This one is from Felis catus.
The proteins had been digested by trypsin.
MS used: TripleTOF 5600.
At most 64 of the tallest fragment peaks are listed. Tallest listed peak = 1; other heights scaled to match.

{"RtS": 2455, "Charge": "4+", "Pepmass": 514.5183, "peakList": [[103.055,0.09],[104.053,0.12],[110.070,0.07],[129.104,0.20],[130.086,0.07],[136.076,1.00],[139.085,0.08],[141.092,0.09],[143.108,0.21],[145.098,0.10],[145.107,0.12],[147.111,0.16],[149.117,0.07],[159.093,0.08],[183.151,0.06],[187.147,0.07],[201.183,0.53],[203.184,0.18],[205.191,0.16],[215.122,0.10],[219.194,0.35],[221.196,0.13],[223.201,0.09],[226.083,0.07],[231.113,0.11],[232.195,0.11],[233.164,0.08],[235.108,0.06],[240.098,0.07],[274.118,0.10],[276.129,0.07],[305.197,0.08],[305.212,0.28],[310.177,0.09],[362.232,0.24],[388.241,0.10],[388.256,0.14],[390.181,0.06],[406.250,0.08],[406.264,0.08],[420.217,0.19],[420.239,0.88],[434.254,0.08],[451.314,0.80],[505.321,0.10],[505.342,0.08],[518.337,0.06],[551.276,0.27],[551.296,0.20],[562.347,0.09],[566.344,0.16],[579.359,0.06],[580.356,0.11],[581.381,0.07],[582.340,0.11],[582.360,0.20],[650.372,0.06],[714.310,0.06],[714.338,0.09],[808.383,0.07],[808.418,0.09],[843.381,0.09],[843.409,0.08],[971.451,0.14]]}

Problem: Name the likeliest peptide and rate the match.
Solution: (itraq8)-DMYEQFQNIMK(itraq8)
Match confidence: 99%

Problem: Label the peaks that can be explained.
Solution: y1 (451.31); y2 (582.36); b1 (420.24); b2 (551.28); b3 (714.34); b4 (843.38); b5 (971.45); imm. M (104.05); imm. Y (136.08); whole tag (305.21)

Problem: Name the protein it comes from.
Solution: Signal recognition particle 54 kDa protein (SRP54, A0ABI7X0U8), residues 353 to 363.

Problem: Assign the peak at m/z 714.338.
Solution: The peak at m/z 714.338 comes from b3, that is, the first 3 residues (DMY), charge 1+.